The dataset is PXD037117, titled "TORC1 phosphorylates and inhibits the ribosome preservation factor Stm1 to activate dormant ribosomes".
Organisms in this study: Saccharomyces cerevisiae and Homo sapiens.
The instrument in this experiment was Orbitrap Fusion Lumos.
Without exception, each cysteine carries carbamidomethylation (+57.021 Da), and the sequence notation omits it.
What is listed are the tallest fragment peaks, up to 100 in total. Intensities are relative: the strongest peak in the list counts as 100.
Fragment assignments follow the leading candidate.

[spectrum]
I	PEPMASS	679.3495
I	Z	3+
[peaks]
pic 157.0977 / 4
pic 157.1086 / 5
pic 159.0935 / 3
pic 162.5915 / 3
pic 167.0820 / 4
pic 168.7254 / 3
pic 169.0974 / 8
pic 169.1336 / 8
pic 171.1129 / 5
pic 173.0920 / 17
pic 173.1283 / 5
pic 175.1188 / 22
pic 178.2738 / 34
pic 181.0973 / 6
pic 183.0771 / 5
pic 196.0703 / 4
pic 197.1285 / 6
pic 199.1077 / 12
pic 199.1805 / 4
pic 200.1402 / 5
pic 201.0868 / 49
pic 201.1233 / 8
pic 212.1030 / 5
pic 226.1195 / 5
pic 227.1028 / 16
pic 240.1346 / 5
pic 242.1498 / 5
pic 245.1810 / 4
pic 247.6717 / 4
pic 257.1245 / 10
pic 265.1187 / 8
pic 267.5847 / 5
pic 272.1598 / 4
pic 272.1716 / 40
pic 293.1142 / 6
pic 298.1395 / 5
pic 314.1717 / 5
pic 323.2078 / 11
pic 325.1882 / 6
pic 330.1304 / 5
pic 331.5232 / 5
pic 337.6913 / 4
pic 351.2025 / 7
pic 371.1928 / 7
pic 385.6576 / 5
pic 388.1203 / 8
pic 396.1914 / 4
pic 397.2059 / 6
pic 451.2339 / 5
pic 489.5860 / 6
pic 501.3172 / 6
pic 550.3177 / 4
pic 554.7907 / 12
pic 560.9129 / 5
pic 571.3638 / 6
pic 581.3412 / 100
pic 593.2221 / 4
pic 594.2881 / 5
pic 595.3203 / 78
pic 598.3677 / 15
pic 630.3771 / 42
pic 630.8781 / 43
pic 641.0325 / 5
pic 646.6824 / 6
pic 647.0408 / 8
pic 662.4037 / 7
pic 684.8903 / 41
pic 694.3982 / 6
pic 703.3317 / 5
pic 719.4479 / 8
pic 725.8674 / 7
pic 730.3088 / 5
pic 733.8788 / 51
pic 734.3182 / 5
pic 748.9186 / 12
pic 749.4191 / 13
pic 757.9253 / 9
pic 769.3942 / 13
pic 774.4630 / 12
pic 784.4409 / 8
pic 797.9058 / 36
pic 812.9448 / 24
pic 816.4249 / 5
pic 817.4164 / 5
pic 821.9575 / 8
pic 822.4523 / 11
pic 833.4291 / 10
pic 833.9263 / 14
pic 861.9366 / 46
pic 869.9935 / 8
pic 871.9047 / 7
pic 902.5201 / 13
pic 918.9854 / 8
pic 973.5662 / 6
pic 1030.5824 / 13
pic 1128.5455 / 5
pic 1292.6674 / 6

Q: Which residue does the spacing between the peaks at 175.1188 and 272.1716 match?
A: The residue matching the gap of 97.0528 is proline (P), residue mass 97.0528.

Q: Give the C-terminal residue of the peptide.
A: That is arginine (R).

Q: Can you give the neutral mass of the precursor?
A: Neutral mass = 3 × (m/z − 1.00728) = 2035.027 Da.

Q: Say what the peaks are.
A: 175.1188 -> y1 +R, 272.1716 -> y2 +P, 595.3203 -> y5 +PPE, 733.8788 -> y13++, 769.3942 -> y14++ +A, 797.9058 -> y15++ +G, 833.4291 -> y16++ +A, 861.9366 -> y17++ +G, 201.0868 -> b2 +AE, 314.1717 -> b3 +L, 371.1928 -> b4 +G, 157.1086 -> y1-H2O, 684.8903 -> y13-H3PO4++, 748.9186 -> y15-H3PO4++, 784.4409 -> y16-H3PO4++, 812.9448 -> y17-H3PO4++, 183.0771 -> b2-H2O, 817.4164 -> b10-H2O, 173.0920 -> a2, 169.0974 -> int. AP, 171.1129 -> int. LG, 199.1077 -> int. PE-CO, 226.1195 -> int. GAP, 227.1028 -> int. PE, 242.1498 -> int. LGA, 257.1245 -> int. GAGA, 749.4191 -> y15-H3PO4++ isotope, 833.9263 -> y16++ isotope

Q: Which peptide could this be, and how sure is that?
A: AELGAGAPPAVVART(ph)PPEPR (99%)

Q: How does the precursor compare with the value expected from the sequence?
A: The calculated m/z comes out at 679.3490, for an error of +0.7 ppm.

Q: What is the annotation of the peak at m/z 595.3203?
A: m/z 595.3203 is identified as y5, representing the last 5 residues (PPEPR), charge 1+.

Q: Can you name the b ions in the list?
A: b2, b3 and b4.

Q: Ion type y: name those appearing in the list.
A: y1, y2, y5, y13, y14, y15, y16 and y17.